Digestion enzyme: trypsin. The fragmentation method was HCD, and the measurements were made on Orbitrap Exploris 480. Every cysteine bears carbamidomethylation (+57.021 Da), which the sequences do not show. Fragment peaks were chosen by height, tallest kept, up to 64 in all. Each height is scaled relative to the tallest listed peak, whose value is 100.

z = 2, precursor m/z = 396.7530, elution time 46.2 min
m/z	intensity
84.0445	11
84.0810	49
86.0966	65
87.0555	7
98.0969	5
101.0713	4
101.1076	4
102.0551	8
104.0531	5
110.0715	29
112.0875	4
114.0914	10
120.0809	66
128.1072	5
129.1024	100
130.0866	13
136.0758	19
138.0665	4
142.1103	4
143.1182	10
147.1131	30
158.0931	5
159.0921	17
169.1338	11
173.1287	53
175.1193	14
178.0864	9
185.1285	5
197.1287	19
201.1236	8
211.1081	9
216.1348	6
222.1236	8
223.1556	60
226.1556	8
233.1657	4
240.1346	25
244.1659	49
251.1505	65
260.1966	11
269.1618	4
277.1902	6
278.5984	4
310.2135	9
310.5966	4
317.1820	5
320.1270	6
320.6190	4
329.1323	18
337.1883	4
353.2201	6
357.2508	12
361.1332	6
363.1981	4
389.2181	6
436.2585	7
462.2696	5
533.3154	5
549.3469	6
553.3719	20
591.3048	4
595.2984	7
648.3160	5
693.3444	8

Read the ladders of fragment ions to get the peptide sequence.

The precursor is at m/z 396.7530, its charge is 2+, and its neutral mass is 791.491 Da.

Series: y; read from: C-terminus; start: water plus a proton (19.018):
y1 147.1131: +128.0953 = K
y2 244.1659: +97.0528 = P
y3 357.2508: +113.0849 = L/I
y5 553.3719: +196.1211 = a gap that could be P + V
Remaining mass between the last y ion and MH+: 239.13 = an unread stretch

Beginning at a proton (1.007), read the b ions from the N-terminus:
b? 240.1346: +239.1273 = an unread stretch
b? 337.1883: +97.0537 = P
b? 436.2585: +99.0702 = V
b? 549.3469: +113.0884 = L/I
The whole peptide (MH+ - H2O) lies 225.14 above the last b ion, matching a gap that could be K + P

Sequence with mass gaps: <gap 239.1273>PVLPK. Mass does not tell L from I, so L stands for either.

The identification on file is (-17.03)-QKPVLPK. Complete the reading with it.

239.1273 Da is (-17.03)-QK, whose residues add up to 239.127.
The whole peptide comes to 791.491 Da, against 791.491 measured.

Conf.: near certain
Labelled peaks:
* 84.04 = a(1)
* 84.08 = imm K-NH3
* 86.10 = imm L/I
* 101.07 = imm Q
* 101.11 = imm K
* 129.10 = y(1)-H2O
* 130.09 = y(1)-NH3
* 147.11 = y(1)
* 222.12 = b(2)-H2O
* 226.16 = y(2)-H2O
* 240.13 = b(2)
* 244.17 = y(2)
* 277.19 = y(5)++
* 310.21 = internal-PVL
* 337.19 = b(3)
* 357.25 = y(3)
* 436.26 = b(4)
* 549.35 = b(5)
* 553.37 = y(5)